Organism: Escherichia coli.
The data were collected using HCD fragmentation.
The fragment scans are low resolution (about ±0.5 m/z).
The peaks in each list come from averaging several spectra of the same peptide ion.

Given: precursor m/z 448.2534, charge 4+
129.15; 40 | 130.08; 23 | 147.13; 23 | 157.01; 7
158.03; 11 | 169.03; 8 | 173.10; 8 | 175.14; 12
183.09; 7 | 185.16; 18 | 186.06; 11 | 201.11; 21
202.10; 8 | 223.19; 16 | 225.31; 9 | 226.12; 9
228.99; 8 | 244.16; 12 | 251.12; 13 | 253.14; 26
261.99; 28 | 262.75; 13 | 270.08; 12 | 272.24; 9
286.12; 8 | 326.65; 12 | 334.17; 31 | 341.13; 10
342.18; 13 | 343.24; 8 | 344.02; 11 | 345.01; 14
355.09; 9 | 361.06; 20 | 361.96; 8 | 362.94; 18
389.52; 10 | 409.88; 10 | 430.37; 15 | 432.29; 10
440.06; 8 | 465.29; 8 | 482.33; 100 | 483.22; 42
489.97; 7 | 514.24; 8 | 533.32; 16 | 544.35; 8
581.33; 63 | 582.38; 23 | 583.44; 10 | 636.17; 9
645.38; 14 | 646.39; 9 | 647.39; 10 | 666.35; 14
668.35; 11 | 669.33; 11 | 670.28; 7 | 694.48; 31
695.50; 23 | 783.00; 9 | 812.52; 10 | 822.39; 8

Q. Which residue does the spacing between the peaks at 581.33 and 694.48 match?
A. Gap: 113.15 | Match: leucine or isoleucine (L/I) | Residue mass: 113.08

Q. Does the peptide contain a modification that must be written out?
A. No.

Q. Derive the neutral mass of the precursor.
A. Taking the proton mass 1.00728 off the m/z and then multiplying by 4 gives 1788.984 Da.

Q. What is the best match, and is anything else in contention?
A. IRPDVIVNAAAHTAVDK
Match probability: 99%

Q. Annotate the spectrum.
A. [(482.33, "b4"), (581.33, "b5"), (483.22, "b4+i"), (129.15, "y1-H2O"), (694.48, "b6"), (253.14, "b2-NH3"), (147.13, "y1"), (582.38, "b5+i"), (533.32, "y5"), (244.16, "y2-H2O"), (432.29, "y4"), (812.52, "y8"), (822.39, "b16²⁺"), (465.29, "b4-NH3"), (489.97, "b9²⁺")]

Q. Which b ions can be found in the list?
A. b4, b5, b6, b9 and b16.

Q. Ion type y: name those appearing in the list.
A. y1, y4, y5 and y8.

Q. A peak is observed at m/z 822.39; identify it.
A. The ion b16²⁺ accounts for m/z 822.39: the first 16 residues (IRPDVIVNAAAHTAVD), charge 2+.

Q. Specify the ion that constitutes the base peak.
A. Identity of m/z 482.33: b4 - the first 4 residues (IRPD), charge 1+.